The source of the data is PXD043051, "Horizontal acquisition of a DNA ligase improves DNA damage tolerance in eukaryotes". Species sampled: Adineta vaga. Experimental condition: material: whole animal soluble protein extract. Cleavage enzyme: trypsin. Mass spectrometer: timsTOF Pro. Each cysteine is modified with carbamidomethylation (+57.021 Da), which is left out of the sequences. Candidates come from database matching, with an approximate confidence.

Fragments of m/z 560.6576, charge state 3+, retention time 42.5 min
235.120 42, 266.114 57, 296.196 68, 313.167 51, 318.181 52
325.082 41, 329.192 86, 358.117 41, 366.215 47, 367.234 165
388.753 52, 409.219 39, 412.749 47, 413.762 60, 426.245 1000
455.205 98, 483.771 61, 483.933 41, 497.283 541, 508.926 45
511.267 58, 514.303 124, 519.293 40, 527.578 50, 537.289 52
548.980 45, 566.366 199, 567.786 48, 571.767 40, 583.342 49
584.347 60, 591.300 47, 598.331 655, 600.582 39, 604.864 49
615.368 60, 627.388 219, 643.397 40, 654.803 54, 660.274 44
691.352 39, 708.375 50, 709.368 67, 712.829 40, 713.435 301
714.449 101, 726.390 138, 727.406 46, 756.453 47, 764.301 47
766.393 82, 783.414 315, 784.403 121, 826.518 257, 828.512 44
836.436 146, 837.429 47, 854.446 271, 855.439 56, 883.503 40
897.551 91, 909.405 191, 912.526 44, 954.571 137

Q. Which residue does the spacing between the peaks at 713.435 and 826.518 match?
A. The interval measures 113.083 and matches leucine or isoleucine (L/I), residue mass 113.084.

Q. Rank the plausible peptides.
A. AKPVVAFIAGQTAPPGR
Reliability: 99%

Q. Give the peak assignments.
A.
y3: 329.192
y4: 426.245
y5: 497.283
y6: 598.331
y7: 726.390
y8: 783.414
y9: 854.446
b6: 566.366
b7: 713.435
b8: 826.518
b8(2+): 413.762
b9: 897.551
b10: 954.571
y4-17: 409.219
y7-18: 708.375
y7-17: 709.368
y8-17: 766.393
y9-18: 836.436
y9-17: 837.429
b12-18(2+): 583.342
internal PVV: 296.196
internal VAF: 318.181
internal PVVA: 367.234
internal PVVAF: 514.303
internal PVVAFI: 627.388